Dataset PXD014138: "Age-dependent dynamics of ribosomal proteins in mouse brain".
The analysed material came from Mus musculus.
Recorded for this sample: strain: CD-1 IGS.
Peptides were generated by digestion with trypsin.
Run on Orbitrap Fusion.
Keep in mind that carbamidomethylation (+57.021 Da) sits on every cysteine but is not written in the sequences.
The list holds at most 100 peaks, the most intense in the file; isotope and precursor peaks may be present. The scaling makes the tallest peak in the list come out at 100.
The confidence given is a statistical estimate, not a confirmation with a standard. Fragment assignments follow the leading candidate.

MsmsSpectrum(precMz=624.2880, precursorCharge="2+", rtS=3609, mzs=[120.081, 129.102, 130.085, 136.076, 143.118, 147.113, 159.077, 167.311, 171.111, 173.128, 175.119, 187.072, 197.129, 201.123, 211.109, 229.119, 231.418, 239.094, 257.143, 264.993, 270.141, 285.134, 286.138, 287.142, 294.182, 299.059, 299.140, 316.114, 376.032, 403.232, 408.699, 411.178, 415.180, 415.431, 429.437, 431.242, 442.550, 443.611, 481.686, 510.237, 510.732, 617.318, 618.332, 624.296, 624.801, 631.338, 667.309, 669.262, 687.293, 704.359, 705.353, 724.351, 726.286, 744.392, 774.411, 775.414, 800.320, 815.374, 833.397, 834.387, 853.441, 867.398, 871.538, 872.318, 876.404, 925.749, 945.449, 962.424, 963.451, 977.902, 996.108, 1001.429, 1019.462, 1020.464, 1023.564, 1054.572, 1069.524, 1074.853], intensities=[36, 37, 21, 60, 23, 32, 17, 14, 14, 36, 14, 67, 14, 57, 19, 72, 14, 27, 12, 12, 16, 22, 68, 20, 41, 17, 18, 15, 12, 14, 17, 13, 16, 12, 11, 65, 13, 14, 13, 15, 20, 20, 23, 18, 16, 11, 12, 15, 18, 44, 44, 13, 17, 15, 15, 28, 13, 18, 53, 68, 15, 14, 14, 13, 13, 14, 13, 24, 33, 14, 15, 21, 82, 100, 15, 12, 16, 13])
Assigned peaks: 147.113 = y1 +K | 294.182 = y2 +F | 431.242 = y3 +H | 617.318 = y4 +W | 704.359 = y5 +S | 833.397 = y6 +E | 962.424 = y7 +E | 1019.462 = y8 +G | 510.237 = y8(2+) | 229.119 = b2 +(fo)-SL | 286.138 = b3 +G | 415.180 = b4 +E | 129.102 = y1-18 | 130.085 = y1-17 | 815.374 = y6-18 | 1001.429 = y8-18 | 211.109 = b2-18 | 201.123 = a2 | 316.114 = internal-GEE | 411.178 = internal-SWH | 120.081 = immonium F | 287.142 = b3 isotope | 1020.464 = y8 isotope
Proposed peptide: (fo)-SLGEESWHFK - highly likely
Mods: formylation on the N-terminus | Elemental formula: C57H78N14O18 | Monoisotopic mass: 1246.5619 Da | Explained intensity: 46% | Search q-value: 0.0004 | Protein match: Neural cell adhesion molecule 1 (Ncam1, P13595) | Precursor neutral mass: 1246.561 Da